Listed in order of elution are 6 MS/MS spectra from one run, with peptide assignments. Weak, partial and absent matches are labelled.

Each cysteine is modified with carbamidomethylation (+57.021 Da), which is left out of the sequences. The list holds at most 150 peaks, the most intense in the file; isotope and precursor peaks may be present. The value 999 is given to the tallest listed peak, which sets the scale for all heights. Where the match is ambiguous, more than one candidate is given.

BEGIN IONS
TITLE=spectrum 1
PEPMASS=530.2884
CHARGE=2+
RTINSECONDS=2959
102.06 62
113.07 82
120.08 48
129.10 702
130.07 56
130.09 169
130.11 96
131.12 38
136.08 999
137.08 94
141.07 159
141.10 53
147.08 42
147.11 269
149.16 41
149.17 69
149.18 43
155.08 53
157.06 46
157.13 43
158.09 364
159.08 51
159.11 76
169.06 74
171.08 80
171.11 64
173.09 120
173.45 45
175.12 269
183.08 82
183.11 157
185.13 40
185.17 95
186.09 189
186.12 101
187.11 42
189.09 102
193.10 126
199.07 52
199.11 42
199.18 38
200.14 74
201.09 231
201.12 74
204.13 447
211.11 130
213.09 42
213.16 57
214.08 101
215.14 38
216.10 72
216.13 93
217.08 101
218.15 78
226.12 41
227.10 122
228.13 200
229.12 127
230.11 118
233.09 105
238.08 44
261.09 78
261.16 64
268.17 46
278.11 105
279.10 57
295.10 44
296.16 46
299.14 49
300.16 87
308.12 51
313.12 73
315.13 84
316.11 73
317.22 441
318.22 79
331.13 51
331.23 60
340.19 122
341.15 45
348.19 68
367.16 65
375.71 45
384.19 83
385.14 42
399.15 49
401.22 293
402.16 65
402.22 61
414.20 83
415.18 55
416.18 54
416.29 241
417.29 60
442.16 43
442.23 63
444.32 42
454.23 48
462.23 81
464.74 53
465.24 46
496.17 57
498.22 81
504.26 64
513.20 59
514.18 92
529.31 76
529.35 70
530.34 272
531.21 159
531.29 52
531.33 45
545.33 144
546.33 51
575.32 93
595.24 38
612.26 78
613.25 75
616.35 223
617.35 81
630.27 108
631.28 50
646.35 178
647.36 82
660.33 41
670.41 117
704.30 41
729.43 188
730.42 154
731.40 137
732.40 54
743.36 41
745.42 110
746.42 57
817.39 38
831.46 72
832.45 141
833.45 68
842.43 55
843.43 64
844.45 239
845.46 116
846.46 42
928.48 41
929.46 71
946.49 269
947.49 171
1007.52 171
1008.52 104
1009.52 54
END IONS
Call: INTN[+0.9840]AEVLGK
Assignment confidence: highly likely, 85%
Competing matches: IN[+0.9840]TNAEVLGK, less likely, 5%
The peaks do not settle the modification site.
Chemical formula: C45H78N12O17 | Calculated mass: 1058.5608 Da | Precursor neutral mass: 1058.562 Da
Peak annotations, assuming the first: 102.06 imm E, 129.10 y1-H2O, 130.09 y1-NH3, 130.11 y1-H2O M+1, 147.11 y1, 186.12 y2-H2O, 187.11 y2-NH3, 200.14 a2, 204.13 y2, 211.11 b2-NH3, 228.13 b2, 300.16 internal AEV, 313.12 internal NTN[+0.9840]-H2O, 316.11 internal N[+0.9840]AE, 317.22 y3, 318.22 y3 M+1, 331.13 internal NTN[+0.9840], 402.16 internal NTN[+0.9840]A, 415.18 internal N[+0.9840]AEV, 416.29 y4, 417.29 y4 M+1, 464.74 y9-H2O++, 465.24 y9-H2O++ M+1, 498.22 b5-NH3, 545.33 y5, 546.33 y5 M+1, 731.40 y7, 732.40 y7 M+1, 743.36 b7, 832.45 y8, 833.45 y8 M+1, 928.48 y9-H2O, 929.46 y9-NH3, 946.49 y9, 947.49 y9 M+1

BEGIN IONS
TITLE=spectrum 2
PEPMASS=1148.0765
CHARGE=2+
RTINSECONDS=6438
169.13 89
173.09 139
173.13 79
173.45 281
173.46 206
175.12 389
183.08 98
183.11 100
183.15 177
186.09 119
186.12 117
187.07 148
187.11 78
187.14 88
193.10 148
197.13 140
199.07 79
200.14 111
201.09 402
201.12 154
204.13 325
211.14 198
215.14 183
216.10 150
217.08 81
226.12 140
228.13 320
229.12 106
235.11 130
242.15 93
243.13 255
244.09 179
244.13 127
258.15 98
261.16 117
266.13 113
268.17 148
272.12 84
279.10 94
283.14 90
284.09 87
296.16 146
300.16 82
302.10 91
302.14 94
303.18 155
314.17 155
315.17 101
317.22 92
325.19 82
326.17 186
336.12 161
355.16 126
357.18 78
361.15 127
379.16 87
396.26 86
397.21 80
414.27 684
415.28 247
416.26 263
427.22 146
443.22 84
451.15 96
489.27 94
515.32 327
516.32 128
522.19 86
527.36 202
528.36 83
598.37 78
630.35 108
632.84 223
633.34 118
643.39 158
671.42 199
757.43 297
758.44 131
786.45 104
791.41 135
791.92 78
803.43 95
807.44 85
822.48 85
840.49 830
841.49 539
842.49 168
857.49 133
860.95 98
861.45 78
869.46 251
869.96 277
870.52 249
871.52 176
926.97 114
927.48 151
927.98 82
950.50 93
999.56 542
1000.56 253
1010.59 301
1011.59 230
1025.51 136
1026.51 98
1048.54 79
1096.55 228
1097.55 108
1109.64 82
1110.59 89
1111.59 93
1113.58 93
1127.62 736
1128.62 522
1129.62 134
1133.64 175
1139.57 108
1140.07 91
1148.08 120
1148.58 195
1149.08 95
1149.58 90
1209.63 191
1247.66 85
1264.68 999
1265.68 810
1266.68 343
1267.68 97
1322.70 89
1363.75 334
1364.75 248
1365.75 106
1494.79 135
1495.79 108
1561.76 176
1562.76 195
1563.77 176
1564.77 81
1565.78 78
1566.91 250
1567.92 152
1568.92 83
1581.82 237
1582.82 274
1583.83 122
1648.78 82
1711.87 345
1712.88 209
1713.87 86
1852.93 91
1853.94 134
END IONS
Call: EALEN[+0.9840]GVSMVHQELNQVLQR
Assignment confidence: highly likely, 90%
Chemical formula: C96H159N29O34S | Calculated mass: 2294.1325 Da | Precursor neutral mass: 2294.138 Da
Peak annotations: 173.09 a2, 175.12 y1, 183.08 b2-H2O, 201.09 b2, 226.12 internal GVS-H2O, 244.13 internal GVS, 272.12 internal N[+0.9840]GV, 284.09 internal EN[+0.9840]G-H2O, 296.16 b3-H2O, 302.10 internal EN[+0.9840]G, 303.18 y2, 314.17 b3, 357.18 internal ELN, 416.26 y3, 443.22 b4, 632.84 y10++, 633.34 y10++ M+1, 643.39 y5, 757.43 y6, 758.44 y6 M+1, 791.41 y13++, 791.92 y13++ M+1, 860.95 y15-NH3++, 861.45 y15-NH3++ M+1, 869.46 y15++, 869.96 y15++ M+1, 870.52 y7, 871.52 y7 M+1, 926.97 y16++, 927.48 y16++ M+1, 927.98 y16++ M+2, 999.56 y8, 1000.56 y8 M+1, 1110.59 y9-NH3, 1111.59 y9-NH3 M+1, 1127.62 y9, 1128.62 y9 M+1, 1129.62 y9 M+2, 1139.57 precursor-NH3++, 1140.07 precursor-NH3++ M+1, 1148.08 precursor++, 1148.58 precursor++ M+1, 1149.08 precursor++ M+2, 1149.58 precursor++ M+3, 1247.66 y10-NH3, 1264.68 y10, 1265.68 y10 M+1, 1266.68 y10 M+2, 1267.68 y10 M+3, 1363.75 y11, 1364.75 y11 M+1, 1365.75 y11 M+2, 1494.79 y12, 1495.79 y12 M+1, 1581.82 y13, 1582.82 y13 M+1, 1583.83 y13 M+2, 1852.93 y16, 1853.94 y16 M+1

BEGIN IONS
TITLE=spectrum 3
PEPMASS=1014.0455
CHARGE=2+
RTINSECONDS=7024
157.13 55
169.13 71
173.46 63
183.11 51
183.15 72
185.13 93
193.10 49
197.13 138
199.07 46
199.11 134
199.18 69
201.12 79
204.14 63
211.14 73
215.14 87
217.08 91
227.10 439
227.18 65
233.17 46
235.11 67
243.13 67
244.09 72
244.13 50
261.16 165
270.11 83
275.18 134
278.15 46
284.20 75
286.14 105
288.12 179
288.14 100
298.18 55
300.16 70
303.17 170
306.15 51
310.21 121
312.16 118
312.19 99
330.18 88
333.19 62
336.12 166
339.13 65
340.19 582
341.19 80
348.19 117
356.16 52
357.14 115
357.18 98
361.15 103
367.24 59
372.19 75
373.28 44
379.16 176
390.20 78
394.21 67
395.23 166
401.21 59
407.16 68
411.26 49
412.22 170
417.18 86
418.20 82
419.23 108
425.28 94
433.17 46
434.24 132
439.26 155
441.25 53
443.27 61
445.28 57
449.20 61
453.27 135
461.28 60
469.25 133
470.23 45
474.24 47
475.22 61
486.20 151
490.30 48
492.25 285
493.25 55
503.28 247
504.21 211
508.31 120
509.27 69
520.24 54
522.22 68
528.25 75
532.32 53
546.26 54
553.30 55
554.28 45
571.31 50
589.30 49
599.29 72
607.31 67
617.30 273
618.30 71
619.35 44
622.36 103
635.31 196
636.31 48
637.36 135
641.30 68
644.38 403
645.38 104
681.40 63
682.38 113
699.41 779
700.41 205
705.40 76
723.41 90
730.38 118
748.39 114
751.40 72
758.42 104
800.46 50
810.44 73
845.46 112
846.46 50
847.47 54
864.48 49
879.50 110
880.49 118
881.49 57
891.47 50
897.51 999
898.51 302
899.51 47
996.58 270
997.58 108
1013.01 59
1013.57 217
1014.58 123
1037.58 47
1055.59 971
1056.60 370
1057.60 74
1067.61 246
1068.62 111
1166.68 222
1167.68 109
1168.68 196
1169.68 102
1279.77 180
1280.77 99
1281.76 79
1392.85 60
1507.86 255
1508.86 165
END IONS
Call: LAN[+0.9840]GYPEIIPLSNPITWK
Assignment confidence: almost certain, 98%
Chemical formula: C96H147N21O27 | Calculated mass: 2026.0775 Da | Precursor neutral mass: 2026.076 Da
Peak annotations: 157.13 a2, 185.13 b2, 300.16 b3, 333.19 y2, 357.18 b4, 434.24 y3, 492.25 a5, 493.25 a5 M+1, 520.24 b5, 589.30 a6, 599.29 b6-H2O, 617.30 b6, 618.30 b6 M+1, 644.38 y5, 645.38 y5 M+1, 758.42 y6, 845.46 y7, 846.46 y7 M+1, 847.47 y7 M+2, 864.48 y15++, 1037.58 y9-H2O, 1055.59 y9, 1056.60 y9 M+1, 1057.60 y9 M+2, 1168.68 y10, 1169.68 y10 M+1, 1507.86 y13, 1508.86 y13 M+1

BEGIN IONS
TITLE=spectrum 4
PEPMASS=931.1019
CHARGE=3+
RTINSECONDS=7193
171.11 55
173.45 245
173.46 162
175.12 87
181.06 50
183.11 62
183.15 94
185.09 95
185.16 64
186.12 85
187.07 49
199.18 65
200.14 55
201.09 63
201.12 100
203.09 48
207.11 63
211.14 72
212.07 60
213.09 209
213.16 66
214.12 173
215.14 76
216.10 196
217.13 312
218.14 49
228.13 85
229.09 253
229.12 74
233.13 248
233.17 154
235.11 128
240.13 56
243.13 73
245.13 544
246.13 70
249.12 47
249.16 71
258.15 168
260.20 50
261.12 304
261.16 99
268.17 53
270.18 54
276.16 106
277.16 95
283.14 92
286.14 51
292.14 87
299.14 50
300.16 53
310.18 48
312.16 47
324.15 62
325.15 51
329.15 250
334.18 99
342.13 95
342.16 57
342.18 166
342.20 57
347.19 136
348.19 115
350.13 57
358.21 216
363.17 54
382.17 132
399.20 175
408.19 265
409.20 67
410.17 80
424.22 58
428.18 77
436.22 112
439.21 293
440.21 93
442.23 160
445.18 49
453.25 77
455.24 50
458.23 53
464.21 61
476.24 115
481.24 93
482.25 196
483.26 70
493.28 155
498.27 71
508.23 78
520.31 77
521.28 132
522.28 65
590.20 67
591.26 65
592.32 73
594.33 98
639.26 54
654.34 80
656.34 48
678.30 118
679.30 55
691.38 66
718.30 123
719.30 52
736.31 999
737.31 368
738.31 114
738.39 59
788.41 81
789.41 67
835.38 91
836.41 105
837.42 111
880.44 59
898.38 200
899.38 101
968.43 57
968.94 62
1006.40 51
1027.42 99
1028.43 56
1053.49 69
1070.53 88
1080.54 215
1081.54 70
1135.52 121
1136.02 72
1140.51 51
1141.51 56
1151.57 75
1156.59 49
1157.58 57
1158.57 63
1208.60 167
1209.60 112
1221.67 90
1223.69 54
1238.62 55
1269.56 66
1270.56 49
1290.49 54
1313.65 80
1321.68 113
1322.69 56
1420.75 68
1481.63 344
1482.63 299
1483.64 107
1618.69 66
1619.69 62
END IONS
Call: YPFIYAVIGFHPDEIEGYSDEAEK via the M+2 peak
Assignment confidence: almost certain, 99%
Chemical formula: C131H181N27O41 | Calculated mass: 2788.2908 Da | Precursor neutral mass: 2790.284 Da (M+2 peak)
Peak annotations: 233.13 a2, 258.15 y2-H2O, 261.12 b2, 270.18 internal VIG, 276.16 y2, 300.16 internal IEG, 334.18 internal YAV, 342.13 internal PDE, 342.16 internal GFH, 347.19 y3, 348.19 internal IYA, 350.13 internal EGY, 358.21 internal PFI, 408.19 b3, 409.20 b3 M+1, 424.22 internal FIY, 439.21 internal GFHP, 440.21 internal GFHP M+1, 455.24 internal IGFH, 458.23 y4-H2O, 476.24 y4, 493.28 a4, 521.28 b4, 522.28 b4 M+1, 591.26 y5, 592.32 internal PFIYA, 678.30 y6, 679.30 y6 M+1, 691.38 internal PFIYAV, 898.38 y8, 899.38 y8 M+1, 968.43 y17++, 968.94 y17++ M+1, 1027.42 y9, 1028.43 y9 M+1, 1053.49 y19++, 1140.51 y10, 1141.51 y10 M+1, 1269.56 y11, 1270.56 y11 M+1, 1481.63 y13, 1482.63 y13 M+1, 1483.64 y13 M+2, 1618.69 y14, 1619.69 y14 M+1

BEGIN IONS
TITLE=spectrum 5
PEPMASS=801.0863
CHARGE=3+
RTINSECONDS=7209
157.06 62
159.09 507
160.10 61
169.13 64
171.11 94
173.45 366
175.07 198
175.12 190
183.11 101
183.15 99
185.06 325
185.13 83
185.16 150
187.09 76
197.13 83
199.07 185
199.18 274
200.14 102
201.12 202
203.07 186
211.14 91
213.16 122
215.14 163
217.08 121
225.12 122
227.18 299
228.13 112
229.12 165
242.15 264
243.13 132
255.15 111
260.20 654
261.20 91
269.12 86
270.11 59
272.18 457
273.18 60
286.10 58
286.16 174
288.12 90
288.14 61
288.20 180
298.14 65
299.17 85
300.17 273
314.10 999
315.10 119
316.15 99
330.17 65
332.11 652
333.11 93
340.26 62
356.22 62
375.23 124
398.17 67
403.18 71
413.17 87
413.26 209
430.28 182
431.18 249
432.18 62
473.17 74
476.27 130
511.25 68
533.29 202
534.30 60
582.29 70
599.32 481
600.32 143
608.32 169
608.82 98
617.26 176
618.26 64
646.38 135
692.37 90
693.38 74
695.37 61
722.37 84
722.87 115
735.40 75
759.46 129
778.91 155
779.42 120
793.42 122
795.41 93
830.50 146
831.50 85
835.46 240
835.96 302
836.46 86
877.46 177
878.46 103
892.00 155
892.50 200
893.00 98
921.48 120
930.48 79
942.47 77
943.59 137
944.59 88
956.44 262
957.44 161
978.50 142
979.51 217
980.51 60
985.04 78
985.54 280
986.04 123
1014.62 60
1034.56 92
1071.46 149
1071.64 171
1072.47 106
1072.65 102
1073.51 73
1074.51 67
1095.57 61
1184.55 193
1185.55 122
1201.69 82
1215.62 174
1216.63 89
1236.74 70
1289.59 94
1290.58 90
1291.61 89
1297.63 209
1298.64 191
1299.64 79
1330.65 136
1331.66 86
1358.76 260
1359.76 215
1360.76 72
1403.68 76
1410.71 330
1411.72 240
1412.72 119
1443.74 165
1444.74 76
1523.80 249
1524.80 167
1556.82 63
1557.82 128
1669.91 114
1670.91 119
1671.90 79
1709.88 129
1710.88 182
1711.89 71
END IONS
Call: DSEVWILLIDERPEEVTDIK via the M+2 peak
Assignment confidence: almost certain, 99%
Chemical formula: C107H171N25O37 | Calculated mass: 2398.2268 Da | Precursor neutral mass: 2400.237 Da (M+2 peak)
Peak annotations: 159.09 imm W, 160.10 imm W M+1, 175.07 a2, 185.06 b2-H2O, 203.07 b2, 260.20 y2, 261.20 y2 M+1, 298.14 internal SEV-H2O, 314.10 b3-H2O, 315.10 b3-H2O M+1, 316.15 internal SEV, 330.17 internal EVT, 332.11 b3, 333.11 b3 M+1, 340.26 internal ILL, 375.23 y3, 403.18 a4, 413.17 b4-H2O, 413.26 internal WIL, 431.18 b4, 432.18 b4 M+1, 476.27 y4, 599.32 y10-H2O++, 608.32 y10++, 608.82 y10++ M+1, 617.26 b5, 618.26 b5 M+1, 722.37 y12++, 722.87 y12++ M+1, 778.91 y13++, 779.42 y13++ M+1, 835.46 y14++, 835.96 y14++ M+1, 836.46 y14++ M+2, 892.00 y15++, 892.50 y15++ M+1, 893.00 y15++ M+2, 930.48 y8, 985.04 y16++, 985.54 y16++ M+1, 986.04 y16++ M+2, 1215.62 y10, 1216.63 y10 M+1, 1330.65 y11, 1331.66 y11 M+1, 1443.74 y12, 1444.74 y12 M+1, 1556.82 y13, 1557.82 y13 M+1, 1669.91 y14, 1670.91 y14 M+1

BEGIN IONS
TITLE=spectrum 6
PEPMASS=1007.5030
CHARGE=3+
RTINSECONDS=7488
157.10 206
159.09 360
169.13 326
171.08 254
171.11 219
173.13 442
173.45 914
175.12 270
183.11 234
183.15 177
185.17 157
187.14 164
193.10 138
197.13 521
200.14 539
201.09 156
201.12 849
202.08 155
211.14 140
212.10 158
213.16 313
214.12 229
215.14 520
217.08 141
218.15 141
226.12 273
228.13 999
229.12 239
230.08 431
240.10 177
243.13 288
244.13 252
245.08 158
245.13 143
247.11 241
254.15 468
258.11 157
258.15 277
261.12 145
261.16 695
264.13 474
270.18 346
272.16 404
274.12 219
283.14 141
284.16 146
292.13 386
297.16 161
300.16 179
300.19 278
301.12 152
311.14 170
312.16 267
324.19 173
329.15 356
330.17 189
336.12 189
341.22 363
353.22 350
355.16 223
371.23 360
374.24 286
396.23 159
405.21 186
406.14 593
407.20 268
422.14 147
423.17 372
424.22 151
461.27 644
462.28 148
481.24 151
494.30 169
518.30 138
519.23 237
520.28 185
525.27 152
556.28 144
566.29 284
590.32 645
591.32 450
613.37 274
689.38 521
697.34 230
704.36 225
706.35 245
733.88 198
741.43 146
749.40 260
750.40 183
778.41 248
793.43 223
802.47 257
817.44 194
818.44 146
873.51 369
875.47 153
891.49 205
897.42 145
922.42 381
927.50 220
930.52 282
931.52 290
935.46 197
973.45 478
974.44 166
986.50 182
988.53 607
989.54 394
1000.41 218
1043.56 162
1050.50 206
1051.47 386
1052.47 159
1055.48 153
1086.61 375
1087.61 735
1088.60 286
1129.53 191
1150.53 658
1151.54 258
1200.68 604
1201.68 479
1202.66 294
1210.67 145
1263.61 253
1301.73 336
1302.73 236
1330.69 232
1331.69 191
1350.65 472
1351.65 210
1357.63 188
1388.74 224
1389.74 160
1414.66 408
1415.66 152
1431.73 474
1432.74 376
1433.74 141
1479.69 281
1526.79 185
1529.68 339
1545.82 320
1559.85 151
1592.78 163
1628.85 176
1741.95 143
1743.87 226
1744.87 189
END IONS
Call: VGLTSSTNNVN[+0.9840]LDEM[+15.9949]DILVDALVESLNK
Assignment confidence: less likely, 30%
Competing matches: VGLTSSTN[+0.9840]NVNLDEM[+15.9949]DILVDALVESLNK, less likely, 30%; VGLTSSTNN[+0.9840]VNLDEM[+15.9949]DILVDALVESLNK, less likely, 25%; something unlisted, less likely, 15%
Precursor neutral mass: 3019.487 Da
Peak annotations, assuming the first: 157.10 b2, 244.13 y2-NH3, 254.15 internal GLT-H2O, 261.16 y2, 270.18 b3, 272.16 internal GLT, 300.16 internal DAL, 312.16 internal ESL-H2O, 329.15 internal NVN[+0.9840], 330.17 internal ESL, 353.22 b4-H2O, 371.23 b4, 374.24 y3, 461.27 y4, 462.28 y4 M+1, 590.32 y5, 591.32 y5 M+1, 689.38 y6, 802.47 y7, 873.51 y8, 988.53 y9, 989.54 y9 M+1, 1087.61 y10, 1088.60 y10 M+1, 1200.68 y11

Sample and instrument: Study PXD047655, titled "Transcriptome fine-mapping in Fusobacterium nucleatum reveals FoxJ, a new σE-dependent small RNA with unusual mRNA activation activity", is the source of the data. Origin (species): Fusobacterium nucleatum subsp. nucleatum ATCC 23726. Sample details: strain: ATCC 23726; material: cells; genome: NZ_CP028109.1. Digestion enzyme: trypsin. Fragmentation: HCD; instrument: Orbitrap Fusion.